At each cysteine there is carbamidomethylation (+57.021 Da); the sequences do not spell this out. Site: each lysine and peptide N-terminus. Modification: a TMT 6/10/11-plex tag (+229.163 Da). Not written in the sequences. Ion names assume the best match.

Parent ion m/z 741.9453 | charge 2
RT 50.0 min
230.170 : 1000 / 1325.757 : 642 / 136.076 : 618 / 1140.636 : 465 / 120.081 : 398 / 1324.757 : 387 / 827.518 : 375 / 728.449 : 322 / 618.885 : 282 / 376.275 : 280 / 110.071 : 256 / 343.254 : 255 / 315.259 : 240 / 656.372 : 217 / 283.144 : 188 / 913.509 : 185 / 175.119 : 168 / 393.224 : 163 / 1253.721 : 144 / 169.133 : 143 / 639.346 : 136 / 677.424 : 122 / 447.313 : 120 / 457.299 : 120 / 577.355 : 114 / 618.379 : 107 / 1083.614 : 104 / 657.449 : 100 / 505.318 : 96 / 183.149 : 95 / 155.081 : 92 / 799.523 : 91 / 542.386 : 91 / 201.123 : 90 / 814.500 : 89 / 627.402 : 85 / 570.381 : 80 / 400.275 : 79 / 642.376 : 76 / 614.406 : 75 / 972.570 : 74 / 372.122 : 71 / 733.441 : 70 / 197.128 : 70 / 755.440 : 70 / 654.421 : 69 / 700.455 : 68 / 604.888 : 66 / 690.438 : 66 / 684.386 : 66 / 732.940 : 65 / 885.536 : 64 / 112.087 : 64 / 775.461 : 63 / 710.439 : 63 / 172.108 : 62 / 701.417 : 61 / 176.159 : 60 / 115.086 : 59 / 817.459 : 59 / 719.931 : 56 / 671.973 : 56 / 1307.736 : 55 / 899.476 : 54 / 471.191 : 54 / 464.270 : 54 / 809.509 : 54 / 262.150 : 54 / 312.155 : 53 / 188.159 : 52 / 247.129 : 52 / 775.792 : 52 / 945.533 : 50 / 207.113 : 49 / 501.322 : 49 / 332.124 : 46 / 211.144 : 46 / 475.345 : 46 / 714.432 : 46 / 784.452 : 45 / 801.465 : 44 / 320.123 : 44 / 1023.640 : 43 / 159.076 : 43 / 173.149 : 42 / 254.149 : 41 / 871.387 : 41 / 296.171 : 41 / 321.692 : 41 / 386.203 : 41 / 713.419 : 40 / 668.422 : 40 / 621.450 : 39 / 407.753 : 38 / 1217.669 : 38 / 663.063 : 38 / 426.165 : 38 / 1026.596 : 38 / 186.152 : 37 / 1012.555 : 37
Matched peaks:
- 247.13: y2
- 656.37: y6
- 755.44: y7
- 913.51: y9
- 1026.60: y10
- 1083.61: y11
- 1140.64: y12
- 343.25: b1
- 400.28: b2
- 457.30: b3
- 570.38: b4
- 627.40: b5
- 728.45: b6
- 827.52: b7
- 1023.64: b9
- 618.89: b11(2+)
- 668.42: b12(2+)
- 386.20: y3-17
- 639.35: y6-17
- 710.44: b6-18
- 809.51: b7-18
- 315.26: a1
- 542.39: a4
- 700.46: a6
- 799.52: a7
- 732.94: p-18(2+)
- 254.15: internal PVG
- 112.09: Imm-R-17
- 230.17: whole tag
- 733.44: p-18(2+) isotope
Best candidate: IGGIGTVPVGRVE (prob. 0.99)
Molecular formula: C63[13C]4H116N17[15N]O19 | Monoisotopic mass: 1481.8769 Da | Error: -0.6 ppm | Bond coverage: 10 of 12 | Residues the ladder does not order: P8-V9, G10-R11

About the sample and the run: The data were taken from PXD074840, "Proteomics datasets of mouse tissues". Sampled organism(s): Mus musculus. Sample details: strain: C57BL/6N; sex: male and female mixed in TMT set. Proteolysis: trypsin. The measurements used Orbitrap Exploris 240 as the mass spectrometer and HCD for fragmentation.